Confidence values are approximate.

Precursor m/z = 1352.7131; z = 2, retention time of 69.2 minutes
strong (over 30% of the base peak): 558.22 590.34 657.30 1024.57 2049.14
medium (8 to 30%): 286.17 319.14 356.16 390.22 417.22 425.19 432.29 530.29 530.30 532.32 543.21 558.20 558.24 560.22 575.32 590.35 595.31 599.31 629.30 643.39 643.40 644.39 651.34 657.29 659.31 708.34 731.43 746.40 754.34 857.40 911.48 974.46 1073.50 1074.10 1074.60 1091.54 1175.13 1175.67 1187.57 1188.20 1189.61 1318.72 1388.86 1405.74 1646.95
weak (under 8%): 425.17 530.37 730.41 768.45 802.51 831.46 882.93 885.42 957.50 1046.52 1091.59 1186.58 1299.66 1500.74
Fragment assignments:
356.16 → b3
425.19 → b4-H2O
432.29 → y4
558.22 → b5
590.35 → y6
629.30 → a6
651.34 → y14-NH3++
657.29 → b6
754.34 → b7
802.51 → y8
1024.57 → y21++
1073.50 → b10
1074.10 → y22++
1074.60 → y22++ M+1
1091.59 → y11
1175.13 → y24++
1186.58 → b11
1299.66 → b12
1318.72 → y14
1405.74 → y15
1500.74 → b15
Leading candidate: [-17.0265]-QLMSDVPYGVLLSGGLDSSVISAITAK
Estimated confidence: 99%
Alternative assignments: nothing close
Molecular formula: C120H198N28O40S
Calculated mass: 2703.4041 Da
Precursor error: +2.8 ppm
Matched intensity: 32%
Cleavages seen: 13 of 26
Precursor neutral mass: 2703.412 Da
Order not shown by the fragments: Q1-M3, S4-D5, Y8-V10, D17-S19, V20-I21, S22-A23, I24-K27

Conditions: Sample: Chryseobacterium nematophagum. Sample details: material: culture supernatant (secreted proteins); time: overnight culture; extract: TCA precipitation. The protease here was trypsin. Spectra from timsTOF HT.